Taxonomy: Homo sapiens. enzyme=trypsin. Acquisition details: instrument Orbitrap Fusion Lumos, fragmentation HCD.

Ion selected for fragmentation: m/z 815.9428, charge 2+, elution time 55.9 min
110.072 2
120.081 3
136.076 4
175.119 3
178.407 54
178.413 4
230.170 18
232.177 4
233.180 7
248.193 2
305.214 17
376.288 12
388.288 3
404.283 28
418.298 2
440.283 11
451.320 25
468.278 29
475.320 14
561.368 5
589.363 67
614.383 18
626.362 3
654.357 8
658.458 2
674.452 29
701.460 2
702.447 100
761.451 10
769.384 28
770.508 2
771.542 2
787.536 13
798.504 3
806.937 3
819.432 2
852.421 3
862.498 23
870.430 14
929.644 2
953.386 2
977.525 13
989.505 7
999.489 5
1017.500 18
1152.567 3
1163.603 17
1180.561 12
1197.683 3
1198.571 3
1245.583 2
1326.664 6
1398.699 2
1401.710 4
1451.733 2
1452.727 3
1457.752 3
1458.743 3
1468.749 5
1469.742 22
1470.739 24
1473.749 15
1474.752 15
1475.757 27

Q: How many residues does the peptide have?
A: 7 residues in total.

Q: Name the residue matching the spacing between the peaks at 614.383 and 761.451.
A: Observed difference: 147.068. Matching residue: phenylalanine (F). Residue mass: 147.068.

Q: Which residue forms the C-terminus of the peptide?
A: Residue: lysine (K).

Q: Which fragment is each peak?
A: 468.278: b1+ | 769.384: b3+ | 451.320: y1+ | 862.498: y4+ | 614.383: y2+ | 1017.500: b5+ | 305.214: intact tag | 1163.603: y6+ | 870.430: b4+ | 977.525: y5+ | 1180.561: b6+ | 440.283: a1+ | 761.451: y3+ | 654.357: b2+ | 989.505: a5+ | 999.489: b5-H2O+ | 136.076: immonium Y | 626.362: a2+ | 120.081: immonium F | 1152.567: a6+ | 806.937: prec-H2O++ | 852.421: b4-H2O+

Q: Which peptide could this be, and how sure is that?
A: [TMTpro]-YWDTFYK[TMTpro] - confident, 99%